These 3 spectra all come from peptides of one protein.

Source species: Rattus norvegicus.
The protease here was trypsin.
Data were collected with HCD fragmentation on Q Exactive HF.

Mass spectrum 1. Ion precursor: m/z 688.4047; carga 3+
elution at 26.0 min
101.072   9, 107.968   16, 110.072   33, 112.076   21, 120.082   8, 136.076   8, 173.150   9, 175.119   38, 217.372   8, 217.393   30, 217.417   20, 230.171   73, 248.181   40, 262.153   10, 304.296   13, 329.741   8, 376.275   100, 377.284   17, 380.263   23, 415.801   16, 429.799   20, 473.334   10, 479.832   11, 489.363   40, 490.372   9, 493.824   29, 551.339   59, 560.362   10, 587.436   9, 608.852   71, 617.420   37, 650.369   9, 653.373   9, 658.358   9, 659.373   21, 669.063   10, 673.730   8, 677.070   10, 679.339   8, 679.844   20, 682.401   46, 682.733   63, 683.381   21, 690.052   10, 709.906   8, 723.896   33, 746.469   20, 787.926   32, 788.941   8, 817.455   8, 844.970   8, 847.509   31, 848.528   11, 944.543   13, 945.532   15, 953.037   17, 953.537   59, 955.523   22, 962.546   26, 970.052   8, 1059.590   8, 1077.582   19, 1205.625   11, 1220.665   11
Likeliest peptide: (tmt)-K(tmt)ATVQDDTEQLK(tmt) (high)
Annotation: 376.275 y1 +K(tmt), 489.363 y2 +L, 617.420 y3 +Q, 746.469 y4 +E, 847.509 y5 +T, 962.546 y6 +D, 1077.582 y7 +D, 1205.625 y8 +Q, 587.436 b1 +(tmt)-K(tmt), 329.741 b2²⁺ +A, 380.263 b3²⁺ +T, 429.799 b4²⁺ +V, 493.824 b5²⁺ +Q, 551.339 b6²⁺ +D, 608.852 b7²⁺ +D, 659.373 b8²⁺ +T, 723.896 b9²⁺ +E, 787.926 b10²⁺ +Q, 944.543 y6-H2O, 650.369 b8-H2O²⁺, 682.401 precursor-H2O³⁺, 682.733 precursor-NH3³⁺, 101.072 imm. Q, 230.171 cleaved tag

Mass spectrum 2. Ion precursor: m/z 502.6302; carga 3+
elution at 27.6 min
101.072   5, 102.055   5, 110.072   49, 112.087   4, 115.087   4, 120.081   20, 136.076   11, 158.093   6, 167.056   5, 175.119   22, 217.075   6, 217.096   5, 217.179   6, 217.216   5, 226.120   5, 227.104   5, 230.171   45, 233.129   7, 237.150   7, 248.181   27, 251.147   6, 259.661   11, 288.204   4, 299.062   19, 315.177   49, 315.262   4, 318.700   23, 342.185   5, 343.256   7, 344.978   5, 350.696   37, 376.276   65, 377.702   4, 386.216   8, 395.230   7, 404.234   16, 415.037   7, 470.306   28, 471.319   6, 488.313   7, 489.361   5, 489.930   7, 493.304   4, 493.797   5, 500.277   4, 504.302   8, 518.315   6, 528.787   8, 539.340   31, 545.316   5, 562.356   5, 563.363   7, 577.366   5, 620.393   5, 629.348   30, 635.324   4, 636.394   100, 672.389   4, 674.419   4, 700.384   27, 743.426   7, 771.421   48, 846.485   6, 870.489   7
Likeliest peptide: (tmt)-SSPQAAVPYK(tmt) (high)
Annotation: 376.276 y1 +K(tmt), 539.340 y2 +Y, 636.394 y3 +P, 318.700 y3²⁺, 404.234 b2 +(tmt)-SS, 629.348 b4 +PQ, 700.384 b5 +A, 771.421 b6 +A, 870.489 b7 +V, 672.389 a5, 743.426 a6, 101.072 imm. Q, 136.076 imm. Y, 230.171 cleaved tag

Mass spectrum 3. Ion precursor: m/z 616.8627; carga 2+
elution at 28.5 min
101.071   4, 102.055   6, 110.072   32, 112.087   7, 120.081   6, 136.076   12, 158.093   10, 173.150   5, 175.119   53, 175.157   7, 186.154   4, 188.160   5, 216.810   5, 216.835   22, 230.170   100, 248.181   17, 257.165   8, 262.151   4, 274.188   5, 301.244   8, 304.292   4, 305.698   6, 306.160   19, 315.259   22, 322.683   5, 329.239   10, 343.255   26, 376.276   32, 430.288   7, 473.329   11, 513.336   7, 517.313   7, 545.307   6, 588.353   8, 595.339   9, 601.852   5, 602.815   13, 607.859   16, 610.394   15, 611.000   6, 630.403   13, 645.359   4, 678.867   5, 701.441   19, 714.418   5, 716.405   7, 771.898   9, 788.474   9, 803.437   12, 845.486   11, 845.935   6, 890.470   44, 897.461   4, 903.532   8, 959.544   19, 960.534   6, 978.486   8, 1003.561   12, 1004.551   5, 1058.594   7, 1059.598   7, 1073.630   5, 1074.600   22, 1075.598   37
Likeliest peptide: (tmt)-ISSLASGNVR (high)
Annotation: 175.119 y1 +R, 274.188 y2 +V, 716.405 y7, 803.437 y8 +S, 890.470 y9 +S, 343.255 b1 +(tmt)-I, 430.288 b2 +S, 630.403 b4 +SL, 701.441 b5 +A, 788.474 b6 +S, 845.486 b7 +G, 959.544 b8 +N, 158.093 y1-NH3, 315.259 a1, 607.859 precursor-H2O²⁺, 112.087 imm. R-NH3, 230.170 cleaved tag

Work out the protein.
Activity-dependent neuroprotector homeobox protein (Adnp, Q9JKL8).

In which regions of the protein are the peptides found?
ISSLASGNVR (287-296), SSPQAAVPYK (607-616), KATVQDDTEQLK (1017-1028).

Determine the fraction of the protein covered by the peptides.
3% coverage, from 32 of 1103 residues.